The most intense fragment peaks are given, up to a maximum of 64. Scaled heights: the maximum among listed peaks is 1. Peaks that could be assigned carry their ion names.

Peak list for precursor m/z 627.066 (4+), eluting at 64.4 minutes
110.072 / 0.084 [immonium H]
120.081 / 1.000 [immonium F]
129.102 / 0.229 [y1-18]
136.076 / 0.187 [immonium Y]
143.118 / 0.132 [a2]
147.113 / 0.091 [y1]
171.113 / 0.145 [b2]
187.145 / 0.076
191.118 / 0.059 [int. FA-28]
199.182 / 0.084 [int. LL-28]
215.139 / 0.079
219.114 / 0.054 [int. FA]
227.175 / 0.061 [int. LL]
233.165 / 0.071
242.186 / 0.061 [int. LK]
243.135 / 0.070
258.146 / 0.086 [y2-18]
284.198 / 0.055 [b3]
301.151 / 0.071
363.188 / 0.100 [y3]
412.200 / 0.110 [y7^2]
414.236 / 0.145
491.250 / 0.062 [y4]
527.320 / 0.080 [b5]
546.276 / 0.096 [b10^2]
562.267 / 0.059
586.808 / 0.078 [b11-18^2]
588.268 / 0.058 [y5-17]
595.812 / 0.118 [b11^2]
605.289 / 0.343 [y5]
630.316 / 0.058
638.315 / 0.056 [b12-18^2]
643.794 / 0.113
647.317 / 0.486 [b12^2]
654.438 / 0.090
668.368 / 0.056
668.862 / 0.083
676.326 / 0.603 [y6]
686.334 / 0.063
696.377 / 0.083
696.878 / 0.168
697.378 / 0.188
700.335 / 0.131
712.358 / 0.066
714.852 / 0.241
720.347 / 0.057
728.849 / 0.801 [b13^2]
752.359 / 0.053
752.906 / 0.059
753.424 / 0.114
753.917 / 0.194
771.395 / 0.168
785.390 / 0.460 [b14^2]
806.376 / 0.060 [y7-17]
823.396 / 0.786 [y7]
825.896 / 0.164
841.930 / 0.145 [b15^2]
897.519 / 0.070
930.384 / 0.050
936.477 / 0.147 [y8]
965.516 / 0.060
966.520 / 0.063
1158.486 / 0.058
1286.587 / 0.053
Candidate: AVLKDPNDHTVCYLLFANQSEK
Posterior probability: 99%
Competing matches: none in contention
Modifications: none
Intensity explained: 69%
Bonds covered: 14 of 21
From protein: NADH-cytochrome b5 reductase 3 (Cyb5r3, Q9DCN2)

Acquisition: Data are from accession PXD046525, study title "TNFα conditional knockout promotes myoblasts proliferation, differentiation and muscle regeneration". Sample from Mus musculus. Experimental condition: material: primary myoblasts; genotype: floxed control (Tnf flox); time: 2 days differentiation; extract: cytoplasmic protein fraction. Proteolysis: trypsin. Instrument = Orbitrap Exploris 480; fragmentation = HCD.